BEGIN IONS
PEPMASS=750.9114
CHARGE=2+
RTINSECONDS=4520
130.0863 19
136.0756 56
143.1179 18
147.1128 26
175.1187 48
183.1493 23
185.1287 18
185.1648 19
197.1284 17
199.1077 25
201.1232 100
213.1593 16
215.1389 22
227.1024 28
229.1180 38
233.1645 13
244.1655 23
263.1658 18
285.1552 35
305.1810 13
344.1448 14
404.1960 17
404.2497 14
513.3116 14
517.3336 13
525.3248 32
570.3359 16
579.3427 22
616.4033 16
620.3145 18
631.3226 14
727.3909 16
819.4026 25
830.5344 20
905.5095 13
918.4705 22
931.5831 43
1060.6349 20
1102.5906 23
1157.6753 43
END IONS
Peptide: DLDPETTLVIVASK
Assignment confidence: almost certain, 99%
PTMs: none
Molecular formula: C66H113N15O24
Monoisotopic mass: 1499.8083 Da
Matched intensity: 53%
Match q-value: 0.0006
Residues whose order the peaks leave open: D1-L2, P4-E5, T7-L8, A12-S13
Fragment assignments: 130.0863 y1-NH3, 147.1128 y1, 185.1648 internal LV-CO, 197.1284 internal TL-H2O, 199.1077 internal PE-CO, 201.1232 a2, 213.1593 internal LV, 215.1389 internal TL, 227.1024 internal PE, 229.1180 b2, 305.1810 y3, 344.1448 b3, 404.2497 y4, 517.3336 y5, 570.3359 y11-H2O^2, 579.3427 y11^2, 616.4033 y6, 830.5344 y8, 931.5831 y9, 1157.6753 y11

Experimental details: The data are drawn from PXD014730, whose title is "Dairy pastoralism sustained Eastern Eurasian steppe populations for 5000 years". Ancient dental calculus from individuals at archaeological sites in the Eastern Eurasian steppe was analysed by shotgun proteomics to detect dietary milk proteins. The aim was to date the onset of ruminant and horse dairying across about 5000 years. Sample details: organism: Homo sapiens (ancient); material: dental calculus; extract: demineralized, SP3 protein extraction. Proteins were cut into peptides with trypsin. MS instrument: Q Exactive.